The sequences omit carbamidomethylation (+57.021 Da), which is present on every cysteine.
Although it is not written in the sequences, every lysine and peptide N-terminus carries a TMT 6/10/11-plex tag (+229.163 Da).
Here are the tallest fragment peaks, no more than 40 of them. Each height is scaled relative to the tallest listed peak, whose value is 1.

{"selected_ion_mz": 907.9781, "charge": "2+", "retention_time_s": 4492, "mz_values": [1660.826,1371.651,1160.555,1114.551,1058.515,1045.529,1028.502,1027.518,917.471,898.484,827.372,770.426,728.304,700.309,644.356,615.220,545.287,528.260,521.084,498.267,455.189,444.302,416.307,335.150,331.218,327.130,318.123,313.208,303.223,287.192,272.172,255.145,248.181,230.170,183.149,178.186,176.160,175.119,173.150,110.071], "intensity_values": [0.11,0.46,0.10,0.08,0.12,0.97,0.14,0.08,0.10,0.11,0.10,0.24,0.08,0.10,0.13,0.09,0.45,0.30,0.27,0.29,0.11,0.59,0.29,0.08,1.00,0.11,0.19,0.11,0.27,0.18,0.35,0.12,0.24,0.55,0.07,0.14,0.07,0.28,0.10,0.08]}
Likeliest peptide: TLPGGN(deam)QCIVPICR
Certainty: 0.99
PTMs: deamidation on N6
Molecular formula: C74[13C]4H132N21[15N]O23S2
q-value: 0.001
Precursor neutral mass: 1813.942 Da
What each peak is: 175.12 is y1, 230.17 is tag ion, 303.22 is a1, 318.12 is y2-17, 327.13 is internal PGGN(deam), 331.22 is b1, 335.15 is y2, 416.31 is a2, 444.30 is b2, 455.19 is internal PGGN(deam)Q, 528.26 is y4-17, 545.29 is y4, 615.22 is internal PGGN(deam)QC, 644.36 is y5, 770.43 is b6, 898.48 is b7, 917.47 is y7, 1028.50 is y8-17, 1045.53 is y8, 1058.52 is b8, 1160.56 is y9, 1371.65 is y12

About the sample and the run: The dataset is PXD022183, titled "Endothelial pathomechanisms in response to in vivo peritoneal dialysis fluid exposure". Species sampled: Homo sapiens. The protease here was trypsin. The spectra come from Q Exactive, and fragmentation was by HCD.